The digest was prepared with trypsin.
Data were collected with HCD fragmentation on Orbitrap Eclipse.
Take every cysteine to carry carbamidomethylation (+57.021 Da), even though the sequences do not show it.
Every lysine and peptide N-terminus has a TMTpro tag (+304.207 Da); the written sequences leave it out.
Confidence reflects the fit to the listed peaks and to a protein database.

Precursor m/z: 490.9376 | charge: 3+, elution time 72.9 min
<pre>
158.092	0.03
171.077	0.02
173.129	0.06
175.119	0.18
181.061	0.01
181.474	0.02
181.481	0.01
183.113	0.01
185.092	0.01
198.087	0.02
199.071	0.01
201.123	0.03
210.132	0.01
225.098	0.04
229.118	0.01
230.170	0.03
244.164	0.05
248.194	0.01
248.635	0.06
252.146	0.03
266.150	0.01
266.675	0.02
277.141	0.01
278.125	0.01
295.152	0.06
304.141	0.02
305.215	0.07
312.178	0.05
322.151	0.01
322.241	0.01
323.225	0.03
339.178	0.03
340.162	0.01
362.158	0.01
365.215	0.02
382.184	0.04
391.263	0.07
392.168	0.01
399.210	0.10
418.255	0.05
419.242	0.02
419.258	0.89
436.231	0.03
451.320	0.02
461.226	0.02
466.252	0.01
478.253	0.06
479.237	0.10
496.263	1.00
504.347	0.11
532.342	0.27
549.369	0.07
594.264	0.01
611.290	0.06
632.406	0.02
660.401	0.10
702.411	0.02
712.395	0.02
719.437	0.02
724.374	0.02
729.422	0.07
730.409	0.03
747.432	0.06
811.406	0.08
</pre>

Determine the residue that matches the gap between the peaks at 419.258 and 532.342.
For a gap of 113.084, the match is leucine or isoleucine (L/I), with residue mass 113.084.

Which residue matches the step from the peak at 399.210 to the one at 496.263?
Delta = 97.053; match: proline (P) (residue mass 97.053).

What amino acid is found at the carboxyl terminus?
It is arginine (R).

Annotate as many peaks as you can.
175.119 y1 +R, 312.178 y2 +H, 399.210 y3 +S, 496.263 y4 +P, 248.635 y4^2+, 611.290 y5 +D, 724.374 y6 +L, 811.406 y7 +S, 419.258 b1 +N, 532.342 b2 +L, 660.401 b3 +Q, 747.432 b4 +S, 158.092 y1-17, 295.152 y2-17, 382.184 y3-17, 478.253 y4-18, 479.237 y4-17, 594.264 y5-17, 461.226 y8-18^2+, 729.422 b4-18, 730.409 b4-17, 391.263 a1, 504.347 a2, 632.406 a3, 719.437 a4, 173.129 int(SL-28), 183.113 int(SL-18), 185.092 int(PS), 201.123 int(SL), 225.098 int(SH), 229.118 int(LD), 304.141 int(PSH-18), 322.151 int(PSH), 305.215 cleaved tag

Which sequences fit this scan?
NLQSLDPSHR (confidence 0.99)

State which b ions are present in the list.
b1, b2, b3 and b4.

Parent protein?
Cholecystokinin (Cck, P09240, Mus musculus), residues 82 to 91.

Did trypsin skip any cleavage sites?
No missed cleavages.